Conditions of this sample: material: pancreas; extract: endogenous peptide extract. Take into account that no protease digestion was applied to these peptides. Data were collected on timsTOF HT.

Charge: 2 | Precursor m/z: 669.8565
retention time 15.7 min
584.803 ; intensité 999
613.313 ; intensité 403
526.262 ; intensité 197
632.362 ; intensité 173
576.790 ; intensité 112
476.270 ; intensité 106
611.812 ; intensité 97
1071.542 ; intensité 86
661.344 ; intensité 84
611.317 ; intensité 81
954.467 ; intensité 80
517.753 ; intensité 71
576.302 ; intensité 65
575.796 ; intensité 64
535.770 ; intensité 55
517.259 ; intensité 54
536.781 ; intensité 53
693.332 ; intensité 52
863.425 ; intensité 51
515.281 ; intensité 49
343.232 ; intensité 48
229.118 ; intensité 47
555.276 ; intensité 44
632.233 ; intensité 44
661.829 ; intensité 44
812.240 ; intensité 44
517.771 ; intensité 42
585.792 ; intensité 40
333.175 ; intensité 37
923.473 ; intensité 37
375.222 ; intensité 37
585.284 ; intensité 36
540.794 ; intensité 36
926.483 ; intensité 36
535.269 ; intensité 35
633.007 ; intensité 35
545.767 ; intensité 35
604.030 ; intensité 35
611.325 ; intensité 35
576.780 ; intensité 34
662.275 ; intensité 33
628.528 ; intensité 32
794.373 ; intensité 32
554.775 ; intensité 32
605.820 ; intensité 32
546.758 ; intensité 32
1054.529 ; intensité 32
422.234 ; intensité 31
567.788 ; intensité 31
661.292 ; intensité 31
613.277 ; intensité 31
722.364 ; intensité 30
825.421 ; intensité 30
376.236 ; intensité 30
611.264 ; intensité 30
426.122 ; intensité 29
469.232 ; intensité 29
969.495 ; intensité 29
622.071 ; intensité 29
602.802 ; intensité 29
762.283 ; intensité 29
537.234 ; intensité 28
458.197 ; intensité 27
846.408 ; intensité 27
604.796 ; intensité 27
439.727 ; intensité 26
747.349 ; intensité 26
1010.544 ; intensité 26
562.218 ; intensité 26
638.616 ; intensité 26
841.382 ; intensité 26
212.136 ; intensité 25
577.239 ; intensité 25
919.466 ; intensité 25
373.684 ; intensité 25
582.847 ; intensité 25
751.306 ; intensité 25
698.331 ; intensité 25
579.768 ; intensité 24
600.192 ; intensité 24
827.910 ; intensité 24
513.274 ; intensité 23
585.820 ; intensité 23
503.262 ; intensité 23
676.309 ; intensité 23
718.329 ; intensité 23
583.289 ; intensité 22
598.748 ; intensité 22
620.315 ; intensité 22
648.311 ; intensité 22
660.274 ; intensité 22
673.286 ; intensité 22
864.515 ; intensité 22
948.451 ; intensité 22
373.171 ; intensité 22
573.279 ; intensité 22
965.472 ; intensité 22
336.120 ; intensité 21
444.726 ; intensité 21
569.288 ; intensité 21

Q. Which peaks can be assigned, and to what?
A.
375.222,y3 +KEV
476.270,y4 +T
632.362,y6 +GV
1071.542,y10
584.803,y11 2+ +P
613.313,y12 2+ +G
863.425,b9
611.317,b12 2+ +TKE
229.118,y2-H2O
1054.529,y10-NH3
575.796,y11-H2O 2+
604.796,y12-NH3 2+
747.349,b8-NH3
846.408,b9-NH3
602.802,b12-NH3 2+
661.344,precursor-NH3 2+
576.302,y11-H2O 2+ M+1

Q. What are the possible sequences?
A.
1. IGPPNNNGVTKEV, 0.99

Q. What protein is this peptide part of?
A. Pancreatic alpha-amylase 2a5 (Amy2a5, P00688), residues 370 to 382; the same sequence is also encoded elsewhere (other genes: 3).

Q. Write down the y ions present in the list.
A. y3, y4, y6, y10, y11 and y12.

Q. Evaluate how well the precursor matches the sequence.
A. The error is +3.4 ppm relative to the theoretical m/z of 669.8542.

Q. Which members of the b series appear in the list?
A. b9 and b12.